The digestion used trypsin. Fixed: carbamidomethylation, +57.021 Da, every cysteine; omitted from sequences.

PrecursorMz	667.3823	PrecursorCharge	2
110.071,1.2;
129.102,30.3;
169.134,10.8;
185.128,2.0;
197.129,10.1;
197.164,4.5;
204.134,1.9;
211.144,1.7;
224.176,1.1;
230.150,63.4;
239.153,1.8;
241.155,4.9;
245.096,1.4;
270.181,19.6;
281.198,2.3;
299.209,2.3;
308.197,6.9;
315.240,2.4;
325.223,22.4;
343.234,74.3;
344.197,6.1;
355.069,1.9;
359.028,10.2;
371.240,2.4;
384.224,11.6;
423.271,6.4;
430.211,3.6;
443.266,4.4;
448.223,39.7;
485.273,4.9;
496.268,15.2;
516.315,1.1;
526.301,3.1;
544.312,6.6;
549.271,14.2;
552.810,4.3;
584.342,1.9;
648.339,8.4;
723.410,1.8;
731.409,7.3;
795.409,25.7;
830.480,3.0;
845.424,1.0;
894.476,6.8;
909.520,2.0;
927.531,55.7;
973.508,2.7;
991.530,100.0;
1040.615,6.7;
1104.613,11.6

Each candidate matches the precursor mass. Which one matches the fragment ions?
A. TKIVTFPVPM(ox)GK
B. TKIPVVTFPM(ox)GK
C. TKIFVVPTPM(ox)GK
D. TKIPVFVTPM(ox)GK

Option: D; peptide: TKIPVFVTPM(ox)GK.

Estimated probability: 0.99
Fragment assignments:
  129.102 y(1)-H2O
  169.134 int. PV-CO
  197.129 int. PV
  204.134 y(2)
  211.144 int. IP
  230.150 b(2)
  245.096 int. PM(ox)
  315.240 a(3)
  325.223 b(3)-H2O
  343.234 b(3)
  344.197 int. PVF
  384.224 y(4)-CH4SO
  430.211 y(4)-H2O
  443.266 int. PVFV
  448.223 y(4)
  485.273 y(5)-CH4SO
  496.268 y(9)²⁺
  544.312 int. PVFVT
  549.271 y(5)
  552.810 y(10)²⁺
  584.342 y(6)-CH4SO
  648.339 y(6)
  731.409 y(7)-CH4SO
  795.409 y(7)
  830.480 y(8)-CH4SO
  894.476 y(8)
  927.531 y(9)-CH4SO
  991.530 y(9)
  1040.615 y(10)-CH4SO
  1104.613 y(10)